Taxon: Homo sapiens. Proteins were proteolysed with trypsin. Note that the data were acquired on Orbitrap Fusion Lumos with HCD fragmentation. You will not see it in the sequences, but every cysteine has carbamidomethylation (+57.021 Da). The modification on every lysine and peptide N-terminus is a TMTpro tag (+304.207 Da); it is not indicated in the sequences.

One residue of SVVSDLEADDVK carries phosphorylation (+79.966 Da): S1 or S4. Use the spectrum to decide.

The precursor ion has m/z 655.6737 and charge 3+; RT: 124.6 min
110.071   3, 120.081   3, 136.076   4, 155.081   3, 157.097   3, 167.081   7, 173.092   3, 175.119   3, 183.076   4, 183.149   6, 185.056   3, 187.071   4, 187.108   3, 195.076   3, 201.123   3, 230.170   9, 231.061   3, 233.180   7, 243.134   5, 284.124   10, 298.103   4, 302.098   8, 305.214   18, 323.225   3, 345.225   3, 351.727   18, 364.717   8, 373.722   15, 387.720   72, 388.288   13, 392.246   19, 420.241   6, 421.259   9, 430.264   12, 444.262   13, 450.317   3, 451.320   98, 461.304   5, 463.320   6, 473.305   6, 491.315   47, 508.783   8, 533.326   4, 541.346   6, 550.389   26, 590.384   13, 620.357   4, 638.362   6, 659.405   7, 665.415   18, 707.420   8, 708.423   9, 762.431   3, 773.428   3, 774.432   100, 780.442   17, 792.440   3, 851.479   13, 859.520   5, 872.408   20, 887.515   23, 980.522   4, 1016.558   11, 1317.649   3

The ions b1 at 392.246, b2 at 491.315 and b3 at 590.384 fit S4 and not S1. The site is S4, and the peptide is written SVVS[+79.9663]DLEADDVK.

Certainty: 99%
Peak identities: 451.32 y1 | 550.39 y2 | 665.42 y3 | 780.44 y4 | 851.48 y5 | 980.52 y6 | 392.25 b1 | 491.32 b2 | 590.38 b3 | 872.41 b5 | 762.43 y4-H2O | 473.31 b2-H2O | 659.41 b4-H3PO4 | 774.43 b5-H3PO4 | 887.52 b6-H3PO4 | 1016.56 b7-H3PO4 | 1317.65 b10-H3PO4 | 463.32 a2 | 187.07 internal AD | 231.06 internal DD | 243.13 internal LE | 302.10 internal ADD | 305.21 tag ion